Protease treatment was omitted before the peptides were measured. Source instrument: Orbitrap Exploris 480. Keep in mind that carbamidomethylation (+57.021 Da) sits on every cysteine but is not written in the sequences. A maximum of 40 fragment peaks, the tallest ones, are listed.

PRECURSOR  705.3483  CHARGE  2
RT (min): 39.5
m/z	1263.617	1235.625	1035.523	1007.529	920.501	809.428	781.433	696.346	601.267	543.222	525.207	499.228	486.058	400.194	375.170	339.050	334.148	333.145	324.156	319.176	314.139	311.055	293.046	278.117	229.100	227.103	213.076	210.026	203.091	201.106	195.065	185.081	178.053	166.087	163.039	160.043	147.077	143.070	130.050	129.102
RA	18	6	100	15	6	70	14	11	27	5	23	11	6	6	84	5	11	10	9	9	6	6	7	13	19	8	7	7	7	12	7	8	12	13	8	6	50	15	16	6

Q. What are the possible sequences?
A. DGARPQALPEPMQ, probability 0.99

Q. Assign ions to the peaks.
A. y1-NH3 = 130.05, y1 = 147.08, internal PM-CO = 201.11, internal PE = 227.10, internal PM = 229.10, y2 = 278.12, internal PEP = 324.16, y3 = 375.17, b4 = 400.19, y5 = 601.27, b7 = 696.35, a8 = 781.43, b8 = 809.43, a10 = 1007.53, b10 = 1035.52, a12 = 1235.63, b12 = 1263.62

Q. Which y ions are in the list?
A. y1, y2, y3 and y5.